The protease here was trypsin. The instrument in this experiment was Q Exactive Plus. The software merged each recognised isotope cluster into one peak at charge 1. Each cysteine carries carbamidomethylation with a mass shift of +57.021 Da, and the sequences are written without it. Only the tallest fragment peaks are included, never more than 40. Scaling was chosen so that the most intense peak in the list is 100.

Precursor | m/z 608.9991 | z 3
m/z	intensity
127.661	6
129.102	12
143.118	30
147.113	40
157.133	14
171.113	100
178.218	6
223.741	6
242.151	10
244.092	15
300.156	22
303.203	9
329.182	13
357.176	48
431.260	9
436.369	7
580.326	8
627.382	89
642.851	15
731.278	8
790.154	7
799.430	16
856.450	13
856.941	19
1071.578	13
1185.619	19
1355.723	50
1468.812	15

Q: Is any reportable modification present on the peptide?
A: No, none.

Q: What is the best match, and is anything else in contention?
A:
1) LGADIAVNSGKGDPVQGVK (0.99)

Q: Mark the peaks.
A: 171.113 -> b2, 627.382 -> y6, 1355.723 -> y14, 357.176 -> b4, 147.113 -> y1, 143.118 -> a2, 300.156 -> int. ADI, 1185.619 -> y12, 799.430 -> y8, 1468.812 -> y15, 642.851 -> y13^2, 244.092 -> int. GAD, 856.450 -> y18^2, 329.182 -> a4, 1071.578 -> y11, 129.102 -> y1-H2O, 242.151 -> b3, 431.260 -> y4, 303.203 -> y3

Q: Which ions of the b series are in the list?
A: b2, b3 and b4.